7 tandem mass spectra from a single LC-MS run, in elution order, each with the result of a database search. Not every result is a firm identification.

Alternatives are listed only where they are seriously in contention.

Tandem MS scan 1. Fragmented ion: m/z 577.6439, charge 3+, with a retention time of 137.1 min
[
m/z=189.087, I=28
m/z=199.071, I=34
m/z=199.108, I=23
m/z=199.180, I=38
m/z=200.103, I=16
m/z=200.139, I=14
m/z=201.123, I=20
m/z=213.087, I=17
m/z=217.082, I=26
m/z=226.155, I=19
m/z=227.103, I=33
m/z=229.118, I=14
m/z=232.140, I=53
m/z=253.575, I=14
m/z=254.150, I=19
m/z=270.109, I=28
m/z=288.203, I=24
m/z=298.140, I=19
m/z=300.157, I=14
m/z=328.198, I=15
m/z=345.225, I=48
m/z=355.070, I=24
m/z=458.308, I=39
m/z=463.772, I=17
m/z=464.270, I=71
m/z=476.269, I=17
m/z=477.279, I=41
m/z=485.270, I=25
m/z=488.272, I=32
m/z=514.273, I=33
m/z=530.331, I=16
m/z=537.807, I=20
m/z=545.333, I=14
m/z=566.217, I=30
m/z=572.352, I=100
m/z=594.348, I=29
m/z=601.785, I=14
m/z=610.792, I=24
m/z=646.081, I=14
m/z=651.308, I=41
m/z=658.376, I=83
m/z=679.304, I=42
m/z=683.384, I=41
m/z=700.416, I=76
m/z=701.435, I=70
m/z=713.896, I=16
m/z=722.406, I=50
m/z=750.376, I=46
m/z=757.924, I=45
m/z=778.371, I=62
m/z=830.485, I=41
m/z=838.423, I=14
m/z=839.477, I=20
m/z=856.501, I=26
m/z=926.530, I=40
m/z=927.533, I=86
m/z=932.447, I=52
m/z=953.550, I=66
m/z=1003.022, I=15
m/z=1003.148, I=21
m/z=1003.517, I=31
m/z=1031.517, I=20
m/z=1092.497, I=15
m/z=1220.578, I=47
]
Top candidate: no reliable match

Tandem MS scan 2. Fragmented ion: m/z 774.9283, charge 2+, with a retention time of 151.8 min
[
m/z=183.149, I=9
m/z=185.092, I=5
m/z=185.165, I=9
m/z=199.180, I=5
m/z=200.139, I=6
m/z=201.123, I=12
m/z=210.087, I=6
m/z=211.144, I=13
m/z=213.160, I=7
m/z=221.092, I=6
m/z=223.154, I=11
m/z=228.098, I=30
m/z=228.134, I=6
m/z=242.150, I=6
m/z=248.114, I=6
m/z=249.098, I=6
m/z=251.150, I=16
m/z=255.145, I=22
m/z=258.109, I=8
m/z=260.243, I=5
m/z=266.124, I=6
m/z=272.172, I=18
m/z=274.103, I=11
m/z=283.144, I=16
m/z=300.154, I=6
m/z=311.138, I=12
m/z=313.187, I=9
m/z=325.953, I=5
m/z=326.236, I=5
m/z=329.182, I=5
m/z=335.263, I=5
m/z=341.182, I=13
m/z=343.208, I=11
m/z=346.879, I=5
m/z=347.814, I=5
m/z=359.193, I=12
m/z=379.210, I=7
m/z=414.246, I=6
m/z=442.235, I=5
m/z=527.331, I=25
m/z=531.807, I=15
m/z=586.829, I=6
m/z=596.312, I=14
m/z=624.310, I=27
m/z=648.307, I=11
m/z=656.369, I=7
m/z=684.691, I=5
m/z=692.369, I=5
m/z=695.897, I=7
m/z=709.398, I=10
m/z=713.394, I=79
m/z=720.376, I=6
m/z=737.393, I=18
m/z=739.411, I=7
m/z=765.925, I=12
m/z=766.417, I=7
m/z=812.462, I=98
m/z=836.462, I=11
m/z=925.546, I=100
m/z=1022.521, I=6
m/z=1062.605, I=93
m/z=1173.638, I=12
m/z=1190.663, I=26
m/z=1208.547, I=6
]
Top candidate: ASSLQHLVGELAAPR (confidence 99%)
Mods: none | Molecular formula: C67H113N21O21 | Precursor mass error: +0.0 ppm | Bond coverage: 12 of 14 | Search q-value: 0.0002 | Taxon: Chlorobaculum tepidum
Annotation:
  272.172 y2 +PR
  343.208 y3 +A
  414.246 y4 +A
  527.331 y5 +L
  656.369 y6 +E
  713.394 y7 +G
  812.462 y8 +V
  925.546 y9 +L
  1062.605 y10 +H
  531.807 y10^2
  1190.663 y11 +Q
  695.897 y13^2 +SL
  739.411 y14^2 +S
  359.193 b4
  624.310 b6 +QH
  737.393 b7 +L
  836.462 b8 +V
  1022.521 b10 +GE
  255.145 y2-17
  1173.638 y11-17
  586.829 y11-18^2
  228.098 b3-18
  341.182 b4-18
  596.312 a6
  709.398 a7
  765.925 prec-18^2
  766.417 prec-17^2
  185.165 internal-LV-28
  201.123 internal-SL
  213.160 internal-LV
  223.154 internal-HL-28
  242.150 internal-LQ
  251.150 internal-HL
  266.124 internal-QH
  300.154 internal-GEL
  329.182 internal-SLQ
  379.210 internal-LQH

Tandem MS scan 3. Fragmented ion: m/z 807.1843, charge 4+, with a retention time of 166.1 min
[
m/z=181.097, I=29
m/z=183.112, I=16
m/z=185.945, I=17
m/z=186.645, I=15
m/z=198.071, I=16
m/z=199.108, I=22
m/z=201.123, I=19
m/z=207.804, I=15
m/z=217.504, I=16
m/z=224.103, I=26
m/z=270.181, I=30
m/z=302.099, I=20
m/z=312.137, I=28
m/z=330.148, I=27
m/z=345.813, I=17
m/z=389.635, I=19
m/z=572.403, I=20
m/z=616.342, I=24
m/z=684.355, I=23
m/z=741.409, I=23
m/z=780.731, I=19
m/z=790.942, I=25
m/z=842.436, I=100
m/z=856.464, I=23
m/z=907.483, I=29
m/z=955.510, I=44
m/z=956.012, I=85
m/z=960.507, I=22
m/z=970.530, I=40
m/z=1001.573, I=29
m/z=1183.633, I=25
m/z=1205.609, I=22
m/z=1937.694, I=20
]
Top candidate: VGLIDADLYGPSIPTMVGLQNVKPEVQNQK as its M+2 isotope (confidence 90%)
Mods: none | Molecular formula: C143H235N37O45S | Bond coverage: 11 of 29 | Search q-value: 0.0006 | Taxon: Chlorobaculum tepidum
Annotation:
  616.342 y5
  842.436 y7 +PE
  970.530 y8 +K
  1183.633 y10 +NV
  741.409 y13^2 +GLQ
  790.942 y14^2 +V
  856.464 y15^2 +M
  955.510 y17^2 +PT
  270.181 b3 +VGL
  684.355 b7
  960.507 b9 +LY
  181.097 internal-PT-18
  183.112 internal-SI-18
  199.108 internal-PT
  201.123 internal-SI
  302.099 internal-DAD
  312.137 internal-PTM-18
  330.148 internal-PTM
  956.012 y17^2 13C

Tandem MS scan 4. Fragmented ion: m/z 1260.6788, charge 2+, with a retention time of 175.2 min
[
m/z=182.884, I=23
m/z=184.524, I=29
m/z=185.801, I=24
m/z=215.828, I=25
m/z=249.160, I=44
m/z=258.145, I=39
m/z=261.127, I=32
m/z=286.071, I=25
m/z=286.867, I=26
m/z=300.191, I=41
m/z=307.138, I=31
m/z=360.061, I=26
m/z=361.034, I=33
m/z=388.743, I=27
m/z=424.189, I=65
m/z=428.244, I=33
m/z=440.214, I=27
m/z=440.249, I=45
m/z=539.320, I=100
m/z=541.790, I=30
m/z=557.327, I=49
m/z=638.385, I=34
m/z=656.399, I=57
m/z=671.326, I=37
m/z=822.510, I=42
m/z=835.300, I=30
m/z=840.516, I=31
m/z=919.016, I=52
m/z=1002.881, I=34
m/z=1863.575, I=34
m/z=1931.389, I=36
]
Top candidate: SGIVTVVLAKPGDAVSAAQALM[Oxidation]YIE as its M+1 isotope (confidence 50%); alternatively SGIVTVVLAKP[Oxidation]GDAVSAAQALMYIE as its M+1 isotope (confidence 5%); alternatively none of these (confidence 45%)
Annotation (best match):
  258.145 b3 +SGI
  557.327 b6 +VTV
  656.399 b7 +V
  840.516 b9 +LA
  440.249 b5-18
  539.320 b6-18
  638.385 b7-18
  822.510 b9-18
  300.191 internal-VTV
  424.189 internal-LM[Oxidation]Y
  440.214 internal-PGDAV

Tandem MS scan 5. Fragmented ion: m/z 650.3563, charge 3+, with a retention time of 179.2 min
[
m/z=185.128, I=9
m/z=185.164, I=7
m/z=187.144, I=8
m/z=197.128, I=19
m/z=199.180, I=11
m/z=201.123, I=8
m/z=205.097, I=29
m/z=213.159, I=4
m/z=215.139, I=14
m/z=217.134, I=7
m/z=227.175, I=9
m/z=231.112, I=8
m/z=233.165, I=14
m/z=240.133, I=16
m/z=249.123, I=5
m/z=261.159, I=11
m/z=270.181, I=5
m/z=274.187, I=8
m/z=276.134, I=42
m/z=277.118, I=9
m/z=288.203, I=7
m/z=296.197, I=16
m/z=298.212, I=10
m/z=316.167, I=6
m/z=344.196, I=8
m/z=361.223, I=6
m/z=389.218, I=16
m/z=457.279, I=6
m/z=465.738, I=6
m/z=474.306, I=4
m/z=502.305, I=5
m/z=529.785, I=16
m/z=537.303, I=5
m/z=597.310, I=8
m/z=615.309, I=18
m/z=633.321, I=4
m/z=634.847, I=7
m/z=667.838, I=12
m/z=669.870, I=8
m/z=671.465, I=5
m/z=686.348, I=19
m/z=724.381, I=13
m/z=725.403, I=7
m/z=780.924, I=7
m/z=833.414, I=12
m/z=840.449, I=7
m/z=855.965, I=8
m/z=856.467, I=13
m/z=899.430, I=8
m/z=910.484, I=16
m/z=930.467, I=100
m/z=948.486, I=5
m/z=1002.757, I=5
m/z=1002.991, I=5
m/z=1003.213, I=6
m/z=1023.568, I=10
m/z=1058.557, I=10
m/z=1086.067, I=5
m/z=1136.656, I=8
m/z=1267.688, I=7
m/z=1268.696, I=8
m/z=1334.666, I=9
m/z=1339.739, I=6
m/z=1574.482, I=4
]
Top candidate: GFALLLFEKPFAGIN[Ammonia-loss]GSGK (confidence 70%); alternatively none of these (confidence 30%)
Annotation:
  615.309 y7
  686.348 y8 +A
  833.414 y9 +F
  930.467 y10 +P
  465.738 y10^2
  1058.557 y11 +K
  529.785 y11^2
  1334.666 y13 +FE
  667.838 y13^2
  724.381 y14^2 +L
  780.924 y15^2 +L
  205.097 b2 +GF
  276.134 b3 +A
  389.218 b4 +L
  502.305 b5 +L
  361.223 a4
  474.306 a5
  185.128 internal-AL
  199.180 internal-LL-28
  227.175 internal-LL
  233.165 internal-LF-28
  249.123 internal-FE-28
  261.159 internal-LF
  277.118 internal-FE
  298.212 internal-ALL
  316.167 internal-PFA

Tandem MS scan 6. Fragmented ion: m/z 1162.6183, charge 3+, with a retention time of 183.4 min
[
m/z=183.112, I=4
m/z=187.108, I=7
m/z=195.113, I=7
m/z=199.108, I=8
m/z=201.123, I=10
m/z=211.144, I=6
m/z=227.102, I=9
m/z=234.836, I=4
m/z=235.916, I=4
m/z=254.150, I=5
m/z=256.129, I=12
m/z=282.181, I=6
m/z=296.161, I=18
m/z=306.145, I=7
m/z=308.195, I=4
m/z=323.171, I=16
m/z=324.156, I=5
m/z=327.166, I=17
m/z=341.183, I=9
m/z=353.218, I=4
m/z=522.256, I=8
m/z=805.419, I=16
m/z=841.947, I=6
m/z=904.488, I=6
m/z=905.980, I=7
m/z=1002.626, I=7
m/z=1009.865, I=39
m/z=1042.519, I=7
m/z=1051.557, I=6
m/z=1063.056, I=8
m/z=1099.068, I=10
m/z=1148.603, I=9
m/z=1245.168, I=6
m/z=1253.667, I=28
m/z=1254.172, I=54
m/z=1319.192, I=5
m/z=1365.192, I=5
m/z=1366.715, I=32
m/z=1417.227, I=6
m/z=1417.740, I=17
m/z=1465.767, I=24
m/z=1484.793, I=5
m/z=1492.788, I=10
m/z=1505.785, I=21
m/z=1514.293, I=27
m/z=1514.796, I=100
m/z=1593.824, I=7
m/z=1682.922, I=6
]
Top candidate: ISVSAPPTPEPLVLSGEERFEVVFVPLTGFDR as its M+1 isotope (confidence 90%)
Mods: none | Molecular formula: C161H250N38O48 | Bond coverage: 13 of 31 | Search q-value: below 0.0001 | Taxon: Chlorobaculum tepidum
Annotation:
  805.419 y7
  904.488 y8 +V
  1051.557 y9 +F
  905.980 y15^2
  1042.519 y18^2 +SGE
  1099.068 y19^2 +L
  1148.603 y20^2 +V
  1253.667 y22^2 +PL
  1366.715 y24^2 +PE
  1417.227 y25^2 +T
  1465.767 y26^2 +P
  1514.293 y27^2 +P
  201.123 b2 +IS
  1245.168 y22-17^2
  1505.785 y27-17^2
  183.112 b2-18
  282.181 b3-18
  256.129 internal-SAP
  296.161 internal-PPT
  306.145 internal-TGF
  324.156 internal-PEP
  522.256 internal-PPTPE
  1254.172 y22^2 13C
  1417.740 y25^2 13C
  1514.796 y27^2 13C

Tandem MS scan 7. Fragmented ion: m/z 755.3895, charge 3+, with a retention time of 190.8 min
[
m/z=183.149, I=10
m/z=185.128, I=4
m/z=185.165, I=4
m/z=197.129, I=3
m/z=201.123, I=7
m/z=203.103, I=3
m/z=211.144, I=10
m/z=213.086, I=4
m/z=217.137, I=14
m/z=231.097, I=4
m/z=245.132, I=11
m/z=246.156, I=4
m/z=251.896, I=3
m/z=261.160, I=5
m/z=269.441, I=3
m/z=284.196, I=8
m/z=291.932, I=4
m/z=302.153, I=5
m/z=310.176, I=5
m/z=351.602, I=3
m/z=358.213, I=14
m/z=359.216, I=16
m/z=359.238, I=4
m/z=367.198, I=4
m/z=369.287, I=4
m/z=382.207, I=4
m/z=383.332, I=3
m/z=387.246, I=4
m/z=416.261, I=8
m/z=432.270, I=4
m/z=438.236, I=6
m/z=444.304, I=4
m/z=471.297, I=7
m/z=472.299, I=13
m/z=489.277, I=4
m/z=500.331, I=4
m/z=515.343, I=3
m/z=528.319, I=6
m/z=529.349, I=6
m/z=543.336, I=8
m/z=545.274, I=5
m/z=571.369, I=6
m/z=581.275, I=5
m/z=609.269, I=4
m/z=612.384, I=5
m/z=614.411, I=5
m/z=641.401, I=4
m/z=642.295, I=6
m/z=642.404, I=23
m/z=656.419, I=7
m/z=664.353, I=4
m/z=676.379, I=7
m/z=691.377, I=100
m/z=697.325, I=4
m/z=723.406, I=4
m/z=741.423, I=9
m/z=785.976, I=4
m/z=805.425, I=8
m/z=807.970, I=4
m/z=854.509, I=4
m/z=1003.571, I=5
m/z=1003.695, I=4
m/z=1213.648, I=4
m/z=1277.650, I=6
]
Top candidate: IMVALDTEITEELEM[Oxidation]LGLAR as its M+1 isotope (confidence 90%)
Mods: oxidation on M15 | Molecular formula: C97H167N23O34S2 | Bond coverage: 9 of 19 | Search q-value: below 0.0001 | Taxon: Chlorobaculum tepidum
Annotation:
  246.156 y2 +AR
  359.238 y3 +L
  416.261 y4 +G
  529.349 y5 +L
  676.379 y6 +M[Oxidation]
  805.425 y7 +E
  1277.650 y11
  245.132 b2 +IM
  528.319 b5 +VAL
  612.384 y6-64
  741.423 y7-64
  854.509 y8-64
  1213.648 y11-64
  217.137 a2

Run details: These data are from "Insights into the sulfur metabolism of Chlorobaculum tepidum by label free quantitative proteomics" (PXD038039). Source species: Chlorobaculum tepidum TLS. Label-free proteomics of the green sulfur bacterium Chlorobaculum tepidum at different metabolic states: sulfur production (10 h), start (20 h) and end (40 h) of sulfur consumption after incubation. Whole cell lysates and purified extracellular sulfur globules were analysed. Sample conditions: material: whole cell lysate; time: 40 hours post incubation. Digestion enzyme: trypsin. The data were collected using HCD fragmentation.